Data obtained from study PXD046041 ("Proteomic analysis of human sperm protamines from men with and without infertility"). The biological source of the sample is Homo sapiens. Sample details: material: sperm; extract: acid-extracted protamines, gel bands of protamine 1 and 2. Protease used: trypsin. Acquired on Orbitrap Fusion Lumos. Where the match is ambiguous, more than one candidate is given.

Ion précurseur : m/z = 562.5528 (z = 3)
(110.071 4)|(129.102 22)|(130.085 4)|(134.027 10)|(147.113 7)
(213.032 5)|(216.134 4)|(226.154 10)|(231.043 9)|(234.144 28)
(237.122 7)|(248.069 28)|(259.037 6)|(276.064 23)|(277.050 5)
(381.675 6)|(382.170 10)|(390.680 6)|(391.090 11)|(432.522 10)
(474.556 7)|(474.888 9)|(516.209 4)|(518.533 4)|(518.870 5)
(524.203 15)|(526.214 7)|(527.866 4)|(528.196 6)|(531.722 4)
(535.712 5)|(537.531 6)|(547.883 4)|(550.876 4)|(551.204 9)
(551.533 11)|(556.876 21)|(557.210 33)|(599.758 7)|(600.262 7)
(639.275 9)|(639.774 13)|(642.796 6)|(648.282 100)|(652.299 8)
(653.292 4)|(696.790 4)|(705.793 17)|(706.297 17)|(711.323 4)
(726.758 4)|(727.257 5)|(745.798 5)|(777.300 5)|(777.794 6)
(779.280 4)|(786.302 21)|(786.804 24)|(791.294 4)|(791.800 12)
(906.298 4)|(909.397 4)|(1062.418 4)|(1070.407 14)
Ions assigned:
129.10	y(1)-H2O
130.09	y(1)-NH3
147.11	y(1)
216.13	y(2)-H2O
226.15	PK internal
234.14	y(2)
248.07	a(2)
259.04	b(2)-NH3
276.06	b(2)
277.05	C(cm)D internal
381.68	y(6)-H2O++
382.17	y(6)-NH3++
390.68	y(6)++
391.09	b(3)
432.52	y(10)+++
516.21	PKC(cm)E internal
524.20	y(4)
535.71	y(8)++
556.88	precursor-NH3+++
557.21	precursor-NH3+++ isotope
599.76	y(9)++
600.26	y(9)++ isotope
639.28	y(10)-H2O++
639.77	y(10)-NH3++
648.28	y(10)++
652.30	y(5)
696.79	y(11)-H2O++
705.79	y(11)++
706.30	y(11)++ isotope
726.76	b(11)++
727.26	b(11)++ isotope
777.30	y(12)-H2O++
777.79	y(12)-NH3++
786.30	y(12)++
786.80	y(12)++ isotope
906.30	b(7)
909.40	y(7)
1070.41	y(8)
Proposed peptide: NC(cm)DPKC(cm)EQKC(cm)ESK
Estimated probability: 0.99
Alternative assignments: -
Molecular formula: C64H104N18O29S3
Error: -0.8 ppm
Matched intensity: 77%
Backbone bonds with an ion: 11 of 12
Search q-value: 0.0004
Measured neutral mass: 1684.637 Da
Order not shown by the fragments: C10-E11